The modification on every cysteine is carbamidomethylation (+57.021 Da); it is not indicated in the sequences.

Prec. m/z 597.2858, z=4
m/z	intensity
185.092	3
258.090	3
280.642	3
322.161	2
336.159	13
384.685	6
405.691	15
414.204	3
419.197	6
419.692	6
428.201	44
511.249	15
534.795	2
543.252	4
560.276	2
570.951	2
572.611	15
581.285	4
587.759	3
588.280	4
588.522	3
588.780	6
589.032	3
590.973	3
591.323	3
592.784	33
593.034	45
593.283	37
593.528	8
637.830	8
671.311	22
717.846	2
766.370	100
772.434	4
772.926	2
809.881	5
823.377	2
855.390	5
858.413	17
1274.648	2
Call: SSRPDQPSPCPQLLDSQSHHL 0.90
Modifications: only the fixed ones | Precursor error: +0.4 ppm | Matched intensity: 86% | Backbone bonds with an ion: 7 of 20 | Precursor neutral mass: 2385.114 Da | Order taken from the database: S1-D5, P11-L14, D15-L21
Peaks accounted for:
185.092	3	int(PS)
258.090	3	int(PC)
280.642	3	unassigned
322.161	2	unassigned
336.159	13	b6^2
384.685	6	b7^2
405.691	15	unassigned
414.204	3	unassigned
419.197	6	b8-H2O^2
419.692	6	b8-NH3^2
428.201	44	b8^2
511.249	15	y13^3
534.795	2	unassigned
543.252	4	b5
560.276	2	unassigned
570.951	2	unassigned
572.611	15	y15^3
581.285	4	unassigned
587.759	3	unassigned
588.280	4	unassigned
588.522	3	unassigned
588.780	6	unassigned
589.032	3	unassigned
590.973	3	unassigned
591.323	3	unassigned
592.784	33	p-H2O^4
593.034	45	p-NH3^4
593.283	37	p-NH3^4+i
593.528	8	p-NH3^4+2i
637.830	8	y11^2
671.311	22	b6
717.846	2	y12^2
766.370	100	y13^2
772.434	4	unassigned
772.926	2	unassigned
809.881	5	y14^2
823.377	2	y7
855.390	5	b8
858.413	17	y15^2
1274.648	2	y11

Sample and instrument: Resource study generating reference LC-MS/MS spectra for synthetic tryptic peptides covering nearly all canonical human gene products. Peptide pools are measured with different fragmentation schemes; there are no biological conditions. Recorded for this sample: run type: standard. MS/MS fragmentation: HCD. Material: synthetic peptides.